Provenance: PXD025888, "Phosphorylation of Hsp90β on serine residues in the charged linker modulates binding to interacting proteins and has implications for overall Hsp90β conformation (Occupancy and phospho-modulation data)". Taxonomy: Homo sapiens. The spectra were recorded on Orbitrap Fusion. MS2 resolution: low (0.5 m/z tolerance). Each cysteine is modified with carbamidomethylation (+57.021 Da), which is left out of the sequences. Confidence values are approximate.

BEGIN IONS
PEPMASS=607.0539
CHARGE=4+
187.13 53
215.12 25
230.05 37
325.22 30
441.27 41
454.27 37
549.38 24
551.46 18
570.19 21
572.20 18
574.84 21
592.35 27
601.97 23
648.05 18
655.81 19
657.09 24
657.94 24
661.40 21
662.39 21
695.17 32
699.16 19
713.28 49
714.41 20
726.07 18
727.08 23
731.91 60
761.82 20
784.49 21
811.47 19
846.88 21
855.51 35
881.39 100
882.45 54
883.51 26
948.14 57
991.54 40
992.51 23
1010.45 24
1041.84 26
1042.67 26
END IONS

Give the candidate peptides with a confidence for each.
LTQTSGQSTHTHK(+8)EPASGDEGIK(+8)
ID confidence: secure, 99%

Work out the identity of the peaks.
325.22: y3, 454.27: y4, 713.28: y7, 784.49: y8, 881.39: y9, 441.27: y9^2, 1010.45: y10, 761.82: y14^2, 855.51: y16^2, 948.14: y18^2, 991.54: y19^2, 661.40: y19^3, 695.17: y20^3, 215.12: b2, 570.19: b6-H2O, 187.13: a2, 846.88: y16-NH3^2 or y16-H2O^2, 1041.84: y20^2 or b20-H2O^2, 714.41: y7 M+1, 882.45: y9 M+1

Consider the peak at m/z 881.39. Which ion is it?
The peak at m/z 881.39 is the ion y9, which here means the last 9 residues (PASGDEGIK), charge 1+.

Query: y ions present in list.
y3, y4, y7, y8, y9, y10, y14, y16, y18, y19 and y20.

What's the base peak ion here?
It is y9 at m/z 881.39: the last 9 residues (PASGDEGIK), charge 1+.

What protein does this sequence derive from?
Proliferation marker protein Ki-67 (MKI67, P46013), residues 2622 to 2644.